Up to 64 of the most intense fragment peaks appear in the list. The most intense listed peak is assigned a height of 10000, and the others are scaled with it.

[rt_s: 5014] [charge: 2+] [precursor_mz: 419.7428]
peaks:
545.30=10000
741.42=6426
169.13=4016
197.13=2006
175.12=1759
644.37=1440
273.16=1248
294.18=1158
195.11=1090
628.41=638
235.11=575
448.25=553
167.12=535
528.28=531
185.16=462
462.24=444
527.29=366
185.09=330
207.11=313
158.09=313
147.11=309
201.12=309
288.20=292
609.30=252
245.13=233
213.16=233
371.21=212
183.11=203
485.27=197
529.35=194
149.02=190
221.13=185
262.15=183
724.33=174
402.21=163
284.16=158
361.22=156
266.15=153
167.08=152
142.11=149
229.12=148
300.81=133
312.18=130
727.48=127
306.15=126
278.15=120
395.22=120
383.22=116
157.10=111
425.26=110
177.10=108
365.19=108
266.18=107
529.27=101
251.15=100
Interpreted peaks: 157.10 = PS-CO internal, 158.09 = y1-NH3, 167.08 = PS-H2O internal, 167.12 = a2, 169.13 = PV-CO internal, 175.12 = y1, 177.10 = b2-H2O, 185.09 = PS internal, 195.11 = b2, 197.13 = PV internal, 245.13 = y2-NH3, 262.15 = y2, 266.15 = VPS-H2O internal, 266.18 = a3, 273.16 = y5(2+), 284.16 = VPS internal, 294.18 = b3, 361.22 = y3, 371.21 = y7(2+), 448.25 = y4, 527.29 = y5-H2O, 528.28 = y5-NH3, 545.30 = y5, 644.37 = y6, 741.42 = y7
Candidate: PPVPSVSR [0.99]
PTMs: none
Formula: C37H63N11O11
Matched intensity: 83%
Cleavages seen: 7 of 7
Cleavage: one end was not made by the enzyme
Residues whose order the peaks leave open: none

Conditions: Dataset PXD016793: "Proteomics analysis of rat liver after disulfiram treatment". Sample: Rattus norvegicus. Recorded for this sample: strain: Sprague-Dawley; material: liver; treatment: disulfiram; dose: 100 mg/kg body weight; medium: standard diet; time: 12 weeks. Protein cleavage by trypsin. Setup: Q Exactive, HCD.